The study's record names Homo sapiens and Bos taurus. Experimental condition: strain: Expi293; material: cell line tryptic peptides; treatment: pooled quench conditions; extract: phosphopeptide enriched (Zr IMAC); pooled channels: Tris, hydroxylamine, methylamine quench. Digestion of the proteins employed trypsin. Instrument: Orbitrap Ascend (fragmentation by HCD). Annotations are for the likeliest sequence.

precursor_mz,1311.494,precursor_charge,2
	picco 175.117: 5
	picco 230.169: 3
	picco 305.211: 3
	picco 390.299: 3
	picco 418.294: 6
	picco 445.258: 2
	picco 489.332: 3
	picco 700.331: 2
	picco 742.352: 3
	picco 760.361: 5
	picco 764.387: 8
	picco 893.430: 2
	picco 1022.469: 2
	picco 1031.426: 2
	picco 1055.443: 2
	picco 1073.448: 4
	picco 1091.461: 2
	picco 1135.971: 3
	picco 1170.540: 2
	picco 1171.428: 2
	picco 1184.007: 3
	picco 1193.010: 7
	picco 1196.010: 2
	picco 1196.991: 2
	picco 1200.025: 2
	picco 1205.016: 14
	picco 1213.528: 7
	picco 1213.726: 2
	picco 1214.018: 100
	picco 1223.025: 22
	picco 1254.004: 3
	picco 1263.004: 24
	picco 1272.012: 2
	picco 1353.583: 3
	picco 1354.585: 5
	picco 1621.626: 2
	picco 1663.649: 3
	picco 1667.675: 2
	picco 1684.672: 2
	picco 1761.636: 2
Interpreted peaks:
  175.117 y1 +R
  445.258 y4 +GGR
  760.361 y7 +EGE
  1171.428 y10 +S(ph)ED
  418.294 b1 +(tmtpro)-I
  489.332 b2 +A
  764.387 b4 +C(cam)D
  893.430 b5 +E
  1022.469 b6 +E
  742.352 y7-H2O
  1073.448 y10-H3PO4
  1353.583 b9-H3PO4
  390.299 a1
  305.211 tag ion
Rank 1: (tmtpro)-IAC(cam)DEEFS(ph)DS(ph)EDEGEGGRR
Est. probability: 99%
PTMs: a TMTpro tag on the N-terminus, carbamidomethylation on C3, phosphorylation on S8 and phosphorylation on S10; Chemical formula: C92[13C]7H155N27[15N]2O48P2S; Observed mass: 2620.973 Da